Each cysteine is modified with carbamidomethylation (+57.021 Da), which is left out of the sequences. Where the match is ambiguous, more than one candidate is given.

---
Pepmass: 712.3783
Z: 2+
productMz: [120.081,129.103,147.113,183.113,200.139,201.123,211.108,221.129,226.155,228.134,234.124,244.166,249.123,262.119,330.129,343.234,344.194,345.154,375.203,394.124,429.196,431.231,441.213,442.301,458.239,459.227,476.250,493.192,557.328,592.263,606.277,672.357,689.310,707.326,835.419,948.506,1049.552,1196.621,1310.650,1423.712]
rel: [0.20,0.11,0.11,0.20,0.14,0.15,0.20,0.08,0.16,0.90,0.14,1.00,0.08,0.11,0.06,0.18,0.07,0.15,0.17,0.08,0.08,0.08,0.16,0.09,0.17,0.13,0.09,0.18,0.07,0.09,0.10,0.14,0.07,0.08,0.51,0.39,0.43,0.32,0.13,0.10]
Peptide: INFTLYDDVVPK, probability 99%
Elemental formula: C67H102N14O20
Bond coverage: 10 of 11
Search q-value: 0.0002
Species: Sordaria macrospora
Fragment assignments:
* 147.113 = y1
* 244.166 = y2
* 343.234 = y3
* 442.301 = y4
* 557.328 = y5
* 672.357 = y6
* 835.419 = y7
* 948.506 = y8
* 1049.552 = y9
* 1196.621 = y10
* 228.134 = b2
* 375.203 = b3
* 476.250 = b4
* 129.103 = y1-18
* 226.155 = y2-18
* 211.108 = b2-17
* 458.239 = b4-18
* 459.227 = b4-17
* 200.139 = a2
* 221.129 = int(FT-28)
* 234.124 = int(NF-28)
* 249.123 = int(FT)
* 262.119 = int(NF)
* 330.129 = int(DDV)
* 394.124 = int(YDD)
* 429.196 = int(DDVV)
* 493.192 = int(YDDV)
* 120.081 = imm(F)

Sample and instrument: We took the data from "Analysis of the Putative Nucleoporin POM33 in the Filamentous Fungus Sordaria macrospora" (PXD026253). Sample: Sordaria macrospora. The study asks which proteins interact with the putative nucleoporin POM33 in Sordaria macrospora, and whether it anchors the STRIPAK complex. TagRFP-T pulldowns from a POM33-TagRFP-T complemented deletion strain were compared with a free TagRFP-T control strain, with three biological replicates in two independent experiments, followed by label-free quantification. Mycelium grown 3 d in liquid BMM; anti-TagRFP-T immunoprecipitation on Protein G Dynabeads; SDS-PAGE, lanes cut into 4 pieces, tryptic in-gel digestion, C18 StageTips; nanoLC C18 94 min gradient, Q Exactive HF, top10 HCD DDA; MaxQuant LFQ. Sample conditions: material: mycelium; medium: biomalt maize medium (BMM), liquid; time: 3 days growth; extract: anti-TagRFP-T pulldown, in-gel tryptic digest. Proteolysis: trypsin. Instrument | Q Exactive HF. The peak lists were processed by MaxQuant, which moves fragments of known charge to their 1+ m/z.